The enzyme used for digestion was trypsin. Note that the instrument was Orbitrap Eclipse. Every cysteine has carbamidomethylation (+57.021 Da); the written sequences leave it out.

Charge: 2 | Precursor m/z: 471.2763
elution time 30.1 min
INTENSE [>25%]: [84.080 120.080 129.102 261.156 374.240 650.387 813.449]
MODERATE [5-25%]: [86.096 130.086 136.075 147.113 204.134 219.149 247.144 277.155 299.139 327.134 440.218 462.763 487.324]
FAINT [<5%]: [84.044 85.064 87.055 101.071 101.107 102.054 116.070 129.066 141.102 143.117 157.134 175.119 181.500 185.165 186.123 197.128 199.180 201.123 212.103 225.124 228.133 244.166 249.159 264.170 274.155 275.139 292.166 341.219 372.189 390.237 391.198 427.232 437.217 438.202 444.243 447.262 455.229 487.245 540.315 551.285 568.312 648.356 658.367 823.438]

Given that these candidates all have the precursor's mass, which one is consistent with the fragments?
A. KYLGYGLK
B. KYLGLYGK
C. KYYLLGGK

KYYLLGGK, choice C. Matches among the b and y ions: 4 for A, 5 for B and 11 for C.

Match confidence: high
Assigned peaks: 147.11 y1 | 204.13 y2 | 261.16 y3 | 374.24 y4 | 487.32 y5 | 244.17 y5++ | 650.39 y6 | 813.45 y7 | 292.17 b2 | 455.23 b3 | 568.31 b4 | 129.10 y1-H2O | 130.09 y1-NH3 | 186.12 y2-H2O | 274.16 b2-H2O | 275.14 b2-NH3 | 437.22 b3-H2O | 438.20 b3-NH3 | 551.29 b4-NH3 | 101.11 a1 | 264.17 a2 | 427.23 a3 | 540.32 a4 | 462.76 precursor-NH3++ | 228.13 internal LGG | 249.16 internal YL-CO | 277.16 internal YL | 299.14 internal YY-CO | 327.13 internal YY | 341.22 internal LLGG | 390.24 internal YLL | 440.22 internal YYL | 447.26 internal YLLG | 84.08 K-NH3 immonium | 86.10 L/I immonium | 136.08 Y immonium